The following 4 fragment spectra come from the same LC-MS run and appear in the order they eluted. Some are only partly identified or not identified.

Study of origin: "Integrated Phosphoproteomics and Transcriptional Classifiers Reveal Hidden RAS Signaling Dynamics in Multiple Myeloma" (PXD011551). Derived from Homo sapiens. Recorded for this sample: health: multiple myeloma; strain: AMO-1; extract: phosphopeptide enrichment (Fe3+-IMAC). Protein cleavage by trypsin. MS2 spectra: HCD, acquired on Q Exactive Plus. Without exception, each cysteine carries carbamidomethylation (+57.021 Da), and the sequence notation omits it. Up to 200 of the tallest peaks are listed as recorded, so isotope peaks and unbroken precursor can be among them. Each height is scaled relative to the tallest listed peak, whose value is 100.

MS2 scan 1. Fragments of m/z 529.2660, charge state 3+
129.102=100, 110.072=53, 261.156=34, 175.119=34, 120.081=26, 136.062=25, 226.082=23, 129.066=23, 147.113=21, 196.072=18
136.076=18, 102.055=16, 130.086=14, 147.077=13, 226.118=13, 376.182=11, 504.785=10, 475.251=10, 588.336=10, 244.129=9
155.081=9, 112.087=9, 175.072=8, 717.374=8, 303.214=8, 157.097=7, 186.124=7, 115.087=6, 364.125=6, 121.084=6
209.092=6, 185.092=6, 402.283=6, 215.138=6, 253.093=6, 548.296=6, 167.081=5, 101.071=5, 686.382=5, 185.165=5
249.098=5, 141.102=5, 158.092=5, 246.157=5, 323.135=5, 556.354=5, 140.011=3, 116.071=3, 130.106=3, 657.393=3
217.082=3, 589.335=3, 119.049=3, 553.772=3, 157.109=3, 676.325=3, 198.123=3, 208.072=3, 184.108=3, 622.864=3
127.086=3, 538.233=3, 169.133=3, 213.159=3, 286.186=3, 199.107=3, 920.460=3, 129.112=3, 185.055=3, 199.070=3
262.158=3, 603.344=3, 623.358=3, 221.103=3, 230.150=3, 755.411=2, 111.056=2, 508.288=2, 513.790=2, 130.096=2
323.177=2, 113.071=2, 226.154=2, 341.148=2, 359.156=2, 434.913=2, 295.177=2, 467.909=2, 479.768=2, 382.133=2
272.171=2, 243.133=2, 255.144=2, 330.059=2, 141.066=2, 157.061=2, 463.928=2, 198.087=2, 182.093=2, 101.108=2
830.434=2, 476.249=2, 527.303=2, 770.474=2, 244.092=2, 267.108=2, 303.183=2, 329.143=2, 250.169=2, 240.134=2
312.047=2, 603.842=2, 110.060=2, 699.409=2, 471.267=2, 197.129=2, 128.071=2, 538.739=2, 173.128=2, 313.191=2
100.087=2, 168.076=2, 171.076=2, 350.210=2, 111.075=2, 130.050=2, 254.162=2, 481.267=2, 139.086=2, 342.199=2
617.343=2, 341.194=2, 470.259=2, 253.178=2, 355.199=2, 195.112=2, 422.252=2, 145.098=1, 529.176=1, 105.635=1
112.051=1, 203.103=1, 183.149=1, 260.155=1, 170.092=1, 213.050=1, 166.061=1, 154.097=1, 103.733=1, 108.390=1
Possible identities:
1. SSS(ph)TKGKLELVDNK - likely
2. S(ph)SSTKGKLELVDNK - unlikely
3. SS(ph)STKGKLELVDNK - unlikely
Positional isomers that this scan does not fully resolve.
Protein match: Serine/threonine-protein kinase PRP4 homolog (PRP4K, Q13523)
Position in protein: 164-177
Taxon: Homo sapiens
Neutral mass: 1584.776 Da
Ion assignments (best match):
101.108: imm. K
102.055: imm. E
129.102: y1-H2O+
130.086: y1-NH3+
147.077: a2+
147.113: y1+
157.061: b2-H2O+
175.072: b2+
244.092: b3-H3PO4+
244.129: y2-NH3+
261.156: y2+
262.158: y2+ isotope
359.156: y3-NH3+
376.182: y3+
471.267: y8-NH3++
475.251: y4+
476.249: y4+ isotope
508.288: y9++
588.336: y5+
589.335: y5+ isotope
622.864: y11++
717.374: y6+

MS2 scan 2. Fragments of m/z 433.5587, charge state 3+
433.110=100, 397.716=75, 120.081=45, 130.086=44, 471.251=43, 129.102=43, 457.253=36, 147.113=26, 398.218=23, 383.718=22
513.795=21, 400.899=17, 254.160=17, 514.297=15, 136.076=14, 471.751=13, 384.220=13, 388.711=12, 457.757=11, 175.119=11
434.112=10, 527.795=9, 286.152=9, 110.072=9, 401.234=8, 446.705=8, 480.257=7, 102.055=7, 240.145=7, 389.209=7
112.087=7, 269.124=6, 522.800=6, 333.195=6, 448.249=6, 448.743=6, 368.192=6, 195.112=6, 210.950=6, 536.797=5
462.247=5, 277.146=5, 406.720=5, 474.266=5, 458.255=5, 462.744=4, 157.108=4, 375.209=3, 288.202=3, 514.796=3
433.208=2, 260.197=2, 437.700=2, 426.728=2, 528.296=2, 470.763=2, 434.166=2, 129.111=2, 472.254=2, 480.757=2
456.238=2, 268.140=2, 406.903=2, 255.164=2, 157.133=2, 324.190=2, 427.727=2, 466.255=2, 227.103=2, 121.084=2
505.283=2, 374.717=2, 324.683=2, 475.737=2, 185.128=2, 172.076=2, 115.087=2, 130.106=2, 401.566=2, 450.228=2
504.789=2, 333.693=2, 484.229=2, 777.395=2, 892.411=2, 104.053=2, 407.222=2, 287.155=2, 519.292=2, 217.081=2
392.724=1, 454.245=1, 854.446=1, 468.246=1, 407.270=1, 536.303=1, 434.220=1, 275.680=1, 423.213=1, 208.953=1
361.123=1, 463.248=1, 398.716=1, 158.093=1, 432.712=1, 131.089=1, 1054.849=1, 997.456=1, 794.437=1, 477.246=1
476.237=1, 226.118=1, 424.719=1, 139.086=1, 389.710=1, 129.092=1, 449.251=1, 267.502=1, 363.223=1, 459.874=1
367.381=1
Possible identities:
1. RPS(ph)RVSEFLK - probable
2. RPSRVS(ph)EFLK - unlikely
Positional isomers that this scan does not fully resolve.
Protein match: G protein-regulated inducer of neurite outgrowth 3 (GPRIN3, Q6ZVF9)
Position in protein: 634-643
Taxon: Homo sapiens
Neutral mass: 1297.654 Da
Ion assignments (best match):
102.055: imm. E
112.087: imm. R-NH3
120.081: imm. F
121.084: imm. F isotope
129.102: y1-H2O+
129.111: a1+
130.086: y1-NH3+
130.106: y1-H2O+ isotope
131.089: y1-NH3+ isotope
147.113: y1+
217.081: internal SE
240.145: b4-H3PO4++
254.160: b2+
255.164: b2+ isotope
260.197: y2+
333.195: b6-H3PO4++
333.693: b6-H3PO4++ isotope
397.716: b7-H3PO4++
398.218: b7-H3PO4++ isotope
398.716: b7-H3PO4++ 2nd isotope
400.899: prec-H3PO4+++
401.234: prec-H3PO4+++ isotope
401.566: prec-H3PO4+++ 2nd isotope
407.270: y3+
437.700: b7-H2O++
446.705: b7++
471.251: b8-H3PO4++
471.751: b8-H3PO4++ isotope
472.254: internal RVSE
474.266: y8-H3PO4++
522.800: y9-H3PO4++
527.795: b9-H3PO4++
528.296: b9-H3PO4++ isotope
536.303: y4+
794.437: b7-H3PO4+
892.411: b7+

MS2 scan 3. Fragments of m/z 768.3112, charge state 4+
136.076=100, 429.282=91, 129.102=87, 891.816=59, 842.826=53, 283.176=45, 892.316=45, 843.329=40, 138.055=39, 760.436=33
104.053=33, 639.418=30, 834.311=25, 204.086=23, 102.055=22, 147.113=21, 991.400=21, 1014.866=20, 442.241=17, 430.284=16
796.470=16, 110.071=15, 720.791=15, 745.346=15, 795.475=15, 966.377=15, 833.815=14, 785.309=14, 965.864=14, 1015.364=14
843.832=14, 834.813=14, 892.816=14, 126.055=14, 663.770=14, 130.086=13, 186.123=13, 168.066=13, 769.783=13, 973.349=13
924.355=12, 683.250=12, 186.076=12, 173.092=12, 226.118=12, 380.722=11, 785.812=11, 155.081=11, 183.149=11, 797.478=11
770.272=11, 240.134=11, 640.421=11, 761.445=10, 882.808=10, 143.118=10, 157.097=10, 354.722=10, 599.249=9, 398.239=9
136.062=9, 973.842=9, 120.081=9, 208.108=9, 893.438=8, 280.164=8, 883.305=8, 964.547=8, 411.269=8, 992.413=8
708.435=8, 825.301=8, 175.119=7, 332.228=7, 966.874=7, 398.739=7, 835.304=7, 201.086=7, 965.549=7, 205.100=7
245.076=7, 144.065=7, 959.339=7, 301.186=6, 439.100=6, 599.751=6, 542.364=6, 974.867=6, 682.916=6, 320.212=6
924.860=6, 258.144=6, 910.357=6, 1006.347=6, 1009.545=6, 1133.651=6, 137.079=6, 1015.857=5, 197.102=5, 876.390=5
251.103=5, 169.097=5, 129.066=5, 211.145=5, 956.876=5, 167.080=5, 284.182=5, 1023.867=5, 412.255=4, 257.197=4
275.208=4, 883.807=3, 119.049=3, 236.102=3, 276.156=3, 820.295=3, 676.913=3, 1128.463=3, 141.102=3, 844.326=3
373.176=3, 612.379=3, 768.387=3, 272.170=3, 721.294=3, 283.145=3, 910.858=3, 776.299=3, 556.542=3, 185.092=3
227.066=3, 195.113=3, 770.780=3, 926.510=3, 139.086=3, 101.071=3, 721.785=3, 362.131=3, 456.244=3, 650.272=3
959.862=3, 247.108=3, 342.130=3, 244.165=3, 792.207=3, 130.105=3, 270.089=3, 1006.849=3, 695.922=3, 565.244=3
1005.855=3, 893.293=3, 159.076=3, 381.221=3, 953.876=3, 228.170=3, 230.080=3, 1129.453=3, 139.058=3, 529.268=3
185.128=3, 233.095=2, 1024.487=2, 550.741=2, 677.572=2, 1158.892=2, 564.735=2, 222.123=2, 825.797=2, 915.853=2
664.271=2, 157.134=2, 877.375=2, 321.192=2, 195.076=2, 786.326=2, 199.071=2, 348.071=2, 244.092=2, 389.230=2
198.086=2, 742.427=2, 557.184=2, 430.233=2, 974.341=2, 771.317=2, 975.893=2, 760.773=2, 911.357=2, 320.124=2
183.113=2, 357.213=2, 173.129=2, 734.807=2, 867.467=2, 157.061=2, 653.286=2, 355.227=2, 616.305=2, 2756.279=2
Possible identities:
1. GRLDSSEMDHS(ph)ENEDYTMSS(ph)PLPGKK - confident
Protein match: Sister chromatid cohesion protein PDS5 homolog B (PDS5B, Q9NTI5)
Position in protein: 1172-1197
Taxon: Homo sapiens
Neutral mass: 3069.216 Da
Ion assignments:
102.055: imm. E
104.053: imm. M
110.071: imm. H
129.102: y1-H2O+
130.086: y1-NH3+
130.105: y1-H2O+ isotope
136.076: imm. Y
137.079: imm. Y isotope
147.113: y1+
155.081: internal PG
183.149: internal PL-CO
186.123: internal GK
197.102: b2-NH3+
205.100: internal TM-CO
211.145: internal PL
227.066: internal ED-H2O
233.095: internal TM
244.092: internal EN
245.076: internal ED
257.197: y2-H2O+
275.208: y2+
283.176: internal PGK
284.182: internal PGK isotope
320.124: internal TMS
320.212: y6++
332.228: y3+
354.722: y7-H3PO4++
355.227: y7-H3PO4++ isotope
373.176: b7++
398.239: y8-H3PO4++
398.739: y8-H3PO4++ isotope
411.269: y4-H2O+
412.255: y4-NH3+
429.282: y4+
430.284: y4+ isotope
442.241: b4+
529.268: b5+
542.364: y5+
556.542: b14+++
564.735: b10++
599.249: b11-H3PO4++
599.751: b11-H3PO4++ isotope
616.305: b6+
639.418: y6+
640.421: y6+ isotope
663.770: b12-H3PO4++
664.271: b12-H3PO4++ isotope
682.916: b17+++
683.250: b17+++ isotope
708.435: y7-H3PO4+
720.791: b13-H3PO4++
721.294: b13-H3PO4++ isotope
745.346: b7+
785.309: b14-H3PO4++
785.812: b14-H3PO4++ isotope
795.475: y8-H3PO4+
825.301: b14-H2O++
825.797: b14-H2O++ isotope
834.311: b14++
834.813: b14++ isotope
842.826: b15-H3PO4++
843.329: b15-H3PO4++ isotope
843.832: b15-H3PO4++ 2nd isotope
876.390: b8+
882.808: b15-H2O++
883.305: b15-H2O++ isotope
883.807: b15-H2O++ 2nd isotope
891.816: b15++
892.316: b15++ isotope
892.816: b15++ 2nd isotope
893.438: y8+
924.355: b16-H3PO4++
924.860: b16-H3PO4++ isotope
926.510: y9-H3PO4+
973.349: b16++
973.842: b16++ isotope
974.341: b16++ 2nd isotope
991.400: b9+
1014.866: b17-H2O++
1015.364: b17-H2O++ isotope
1015.857: b17-H2O++ 2nd isotope
1023.867: b17++
1024.487: y9+
1128.463: b10+

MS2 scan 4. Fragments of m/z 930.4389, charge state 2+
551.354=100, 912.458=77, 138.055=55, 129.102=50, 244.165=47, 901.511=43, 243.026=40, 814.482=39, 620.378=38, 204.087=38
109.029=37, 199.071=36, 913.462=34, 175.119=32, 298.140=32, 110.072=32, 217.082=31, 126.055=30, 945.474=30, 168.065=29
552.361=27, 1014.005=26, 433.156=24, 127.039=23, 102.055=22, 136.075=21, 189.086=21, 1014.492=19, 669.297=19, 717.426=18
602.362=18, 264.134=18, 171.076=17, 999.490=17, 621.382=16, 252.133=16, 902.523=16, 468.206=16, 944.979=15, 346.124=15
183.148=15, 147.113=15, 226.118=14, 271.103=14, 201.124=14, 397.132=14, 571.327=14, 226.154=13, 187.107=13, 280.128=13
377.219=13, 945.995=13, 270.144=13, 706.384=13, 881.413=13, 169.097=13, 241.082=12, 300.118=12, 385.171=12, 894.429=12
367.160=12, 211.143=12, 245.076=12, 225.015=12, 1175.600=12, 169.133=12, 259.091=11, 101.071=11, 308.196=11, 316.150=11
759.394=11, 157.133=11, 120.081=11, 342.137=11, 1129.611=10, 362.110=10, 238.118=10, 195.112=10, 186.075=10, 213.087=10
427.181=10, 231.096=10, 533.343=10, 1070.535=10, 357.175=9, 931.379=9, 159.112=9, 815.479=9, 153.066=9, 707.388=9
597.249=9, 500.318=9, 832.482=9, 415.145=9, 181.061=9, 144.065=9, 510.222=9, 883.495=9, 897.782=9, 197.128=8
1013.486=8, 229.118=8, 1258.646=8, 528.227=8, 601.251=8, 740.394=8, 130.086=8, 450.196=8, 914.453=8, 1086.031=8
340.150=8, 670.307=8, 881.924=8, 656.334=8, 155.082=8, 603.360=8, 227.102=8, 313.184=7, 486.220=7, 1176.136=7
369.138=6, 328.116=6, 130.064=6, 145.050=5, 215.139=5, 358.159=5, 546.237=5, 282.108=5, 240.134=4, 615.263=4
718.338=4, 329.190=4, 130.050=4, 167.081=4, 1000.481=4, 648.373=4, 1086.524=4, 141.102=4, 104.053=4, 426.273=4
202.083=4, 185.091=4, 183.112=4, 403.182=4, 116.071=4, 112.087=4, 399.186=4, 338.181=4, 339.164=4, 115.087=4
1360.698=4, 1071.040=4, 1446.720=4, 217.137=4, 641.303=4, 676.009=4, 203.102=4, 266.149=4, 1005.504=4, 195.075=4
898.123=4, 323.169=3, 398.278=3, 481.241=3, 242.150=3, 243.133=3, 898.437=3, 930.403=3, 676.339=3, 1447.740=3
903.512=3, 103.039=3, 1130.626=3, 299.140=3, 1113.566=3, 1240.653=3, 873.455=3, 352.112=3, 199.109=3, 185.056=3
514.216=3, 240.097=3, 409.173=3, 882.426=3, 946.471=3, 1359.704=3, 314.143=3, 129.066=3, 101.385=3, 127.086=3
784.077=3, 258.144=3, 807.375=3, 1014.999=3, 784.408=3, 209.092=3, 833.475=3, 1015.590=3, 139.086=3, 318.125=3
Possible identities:
1. ESVSTEDLSPPS(ph)PPLPK - confident
Protein match: RE1-silencing transcription factor (REST, Q13127)
Position in protein: 853-869
Taxon: Homo sapiens
Neutral mass: 1858.863 Da
Ion assignments:
102.055: a1+
129.102: y1-H2O+
130.086: y1-NH3+
147.113: y1+
189.086: a2+
199.071: b2-H2O+
217.082: b2+
226.154: y2-H2O+
244.165: y2+
298.140: b3-H2O+
299.140: b3-H2O+ isotope
308.196: internal PPL
316.150: b3+
328.116: internal TED-H2O
340.150: internal EDL-H2O
346.124: internal TED
358.159: internal EDL
362.110: internal PPS(ph)
385.171: b4-H2O+
403.182: b4+
433.156: internal STED
486.220: b5-H2O+
551.354: y5+
552.361: y5+ isotope
615.263: b6-H2O+
620.378: y6-H3PO4+
621.382: y6-H3PO4+ isotope
669.297: internal PPS(ph)PPL
670.307: internal PPS(ph)PPL isotope
717.426: y7-H3PO4+
814.482: y8-H3PO4+
815.479: y8-H3PO4+ isotope
901.511: y9-H3PO4+
912.458: y8+
913.462: y8+ isotope
999.490: y9+
1359.704: y13-H3PO4+
1360.698: y13-H3PO4+ isotope